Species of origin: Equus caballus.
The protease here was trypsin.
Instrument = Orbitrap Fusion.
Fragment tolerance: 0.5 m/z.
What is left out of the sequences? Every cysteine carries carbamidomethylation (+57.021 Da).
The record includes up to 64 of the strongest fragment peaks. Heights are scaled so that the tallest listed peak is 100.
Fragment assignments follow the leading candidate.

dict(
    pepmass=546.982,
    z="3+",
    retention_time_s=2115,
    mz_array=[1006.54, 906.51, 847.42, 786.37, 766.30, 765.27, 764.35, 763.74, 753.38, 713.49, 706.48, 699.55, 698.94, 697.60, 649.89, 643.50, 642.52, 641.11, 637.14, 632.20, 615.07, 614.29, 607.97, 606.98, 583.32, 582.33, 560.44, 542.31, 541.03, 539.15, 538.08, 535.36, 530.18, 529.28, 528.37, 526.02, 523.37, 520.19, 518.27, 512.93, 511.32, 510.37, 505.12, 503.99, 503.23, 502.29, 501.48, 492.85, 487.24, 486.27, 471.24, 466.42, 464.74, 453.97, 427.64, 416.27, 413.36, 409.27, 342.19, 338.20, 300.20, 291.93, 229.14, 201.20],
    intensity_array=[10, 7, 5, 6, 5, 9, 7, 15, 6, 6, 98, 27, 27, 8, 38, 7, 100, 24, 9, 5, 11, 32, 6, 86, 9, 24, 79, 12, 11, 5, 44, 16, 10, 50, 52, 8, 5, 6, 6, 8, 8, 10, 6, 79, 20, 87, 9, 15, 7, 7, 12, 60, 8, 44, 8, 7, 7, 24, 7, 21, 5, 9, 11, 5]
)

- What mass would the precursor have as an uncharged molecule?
  The expression (m/z − 1.00728) × 3 evaluates to 1637.924 Da.

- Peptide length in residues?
  Peptide length = 14 residues.

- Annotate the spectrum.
  338.20 b3-H2O
409.27 b4-H2O
466.42 y12+++
492.85 y8++
502.29 y4
503.23 y4 isotope
503.99 y13+++ or b9-H2O++
512.93 b9++
541.03 precursor-H2O+++
542.31 y9++
560.44 b10-H2O++
606.98 y10++
642.52 y11++
698.94 y12++
1006.54 b9-H2O

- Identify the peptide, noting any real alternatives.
  EILAEVIQKLPEEK (prob. 0.99)